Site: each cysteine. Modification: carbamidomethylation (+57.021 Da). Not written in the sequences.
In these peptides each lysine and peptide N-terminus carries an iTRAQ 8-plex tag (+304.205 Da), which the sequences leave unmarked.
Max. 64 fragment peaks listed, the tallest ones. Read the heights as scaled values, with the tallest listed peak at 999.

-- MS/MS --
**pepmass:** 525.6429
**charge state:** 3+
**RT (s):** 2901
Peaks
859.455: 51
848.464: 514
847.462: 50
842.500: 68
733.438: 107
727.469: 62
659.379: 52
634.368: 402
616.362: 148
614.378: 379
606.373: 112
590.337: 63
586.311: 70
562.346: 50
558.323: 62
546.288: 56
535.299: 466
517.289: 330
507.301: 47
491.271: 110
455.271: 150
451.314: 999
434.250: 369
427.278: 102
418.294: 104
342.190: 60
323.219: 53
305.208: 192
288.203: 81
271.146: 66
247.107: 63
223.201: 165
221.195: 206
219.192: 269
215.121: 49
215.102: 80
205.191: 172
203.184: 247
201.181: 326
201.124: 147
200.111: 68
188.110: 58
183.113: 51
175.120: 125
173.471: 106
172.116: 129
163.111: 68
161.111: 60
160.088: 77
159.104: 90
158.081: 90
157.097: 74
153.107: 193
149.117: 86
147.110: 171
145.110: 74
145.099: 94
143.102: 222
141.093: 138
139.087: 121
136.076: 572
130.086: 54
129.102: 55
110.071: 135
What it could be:
1. ETVVDLYK	99%
Modified residues: only the fixed ones | Formula: C58[13C]14H119N15[15N]2O21 | Monoisotopic mass: 1573.9177 Da | Error: -6.9 ppm | Bonds covered: 7 of 7 | Neutral mass: 1573.907 Da | Peptide ends: one end was not made by the enzyme
Ion assignments: 451.314 [y1 +K], 614.378 [y2 +Y], 727.469 [y3 +L], 842.500 [y4 +D], 434.250 [b1 +E], 535.299 [b2 +T], 634.368 [b3 +V], 733.438 [b4 +V], 848.464 [b5 +D], 517.289 [b2-H2O], 616.362 [b3-H2O], 507.301 [a2], 606.373 [a3], 183.113 [TV-H2O internal], 201.124 [TV internal], 215.102 [VD internal], 136.076 [imm Y]

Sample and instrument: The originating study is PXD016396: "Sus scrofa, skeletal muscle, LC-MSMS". The sample is from Sus scrofa domesticus. Experimental condition: run type: fraction series; strain: Duroc x Landrace x Large White crossbred; material: longissimus dorsi skeletal muscle; multiplexed diets: control (1.31% lysine), lysine deficiency (0.83% lysine), lysine rescue, pooled reference; fraction: 10. Digestion was done with trypsin. For these measurements the instrument was Orbitrap Fusion and fragmentation was done by HCD.